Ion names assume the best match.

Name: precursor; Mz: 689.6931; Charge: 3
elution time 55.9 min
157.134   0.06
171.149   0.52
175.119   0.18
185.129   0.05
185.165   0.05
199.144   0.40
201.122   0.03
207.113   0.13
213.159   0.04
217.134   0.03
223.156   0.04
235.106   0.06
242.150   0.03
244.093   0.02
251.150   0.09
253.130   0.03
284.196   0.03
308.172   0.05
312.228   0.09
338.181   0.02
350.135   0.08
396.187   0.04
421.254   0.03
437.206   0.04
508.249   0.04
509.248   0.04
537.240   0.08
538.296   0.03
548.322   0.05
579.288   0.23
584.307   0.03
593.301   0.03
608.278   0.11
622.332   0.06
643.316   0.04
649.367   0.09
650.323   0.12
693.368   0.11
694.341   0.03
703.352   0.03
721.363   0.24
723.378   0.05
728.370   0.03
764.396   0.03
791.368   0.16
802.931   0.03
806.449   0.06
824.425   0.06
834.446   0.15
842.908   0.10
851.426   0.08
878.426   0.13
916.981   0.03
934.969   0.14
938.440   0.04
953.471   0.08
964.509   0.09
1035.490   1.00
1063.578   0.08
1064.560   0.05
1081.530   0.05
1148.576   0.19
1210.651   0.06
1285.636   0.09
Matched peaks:
- y9, 1035.490
- a2, 171.149
- b2, 199.144
- y5, 579.288
- y10, 1148.576
- y1, 175.119
- y7, 791.368
- y18 2+, 934.969
- y17 2+, 878.426
- y16 2+, 842.908
- b3, 312.228
- y11, 1285.636
- internal LH, 251.150
- internal LA-CO, 157.134
- internal GLH, 308.172
- internal VL-CO, 185.165
- internal LA, 185.129
- y8, 938.440
- internal LH-CO, 223.156
- y7 2+, 396.187
- y9-H2O 2+, 509.248
- y11 2+, 643.316
- internal VL, 213.159
- y4, 508.249
- internal LAG, 242.150
- y13 2+, 728.370
- internal GLHL, 421.254
- internal VLA, 284.196
Proposed peptide: VVLAGGDGLHLPFPDAAFDR - 0.99
Elemental formula: C95H143N25O27 | Monoisotopic mass: 2066.0585 Da | Precursor mass error: -0.5 ppm | Explained intensity: 63% | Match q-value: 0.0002

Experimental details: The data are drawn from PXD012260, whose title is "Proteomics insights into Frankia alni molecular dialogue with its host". The sample material stems from Frankia alni ACN14a. Sample details: strain: ACN14a. The peptides result from digestion with trypsin. The data come from Q Exactive.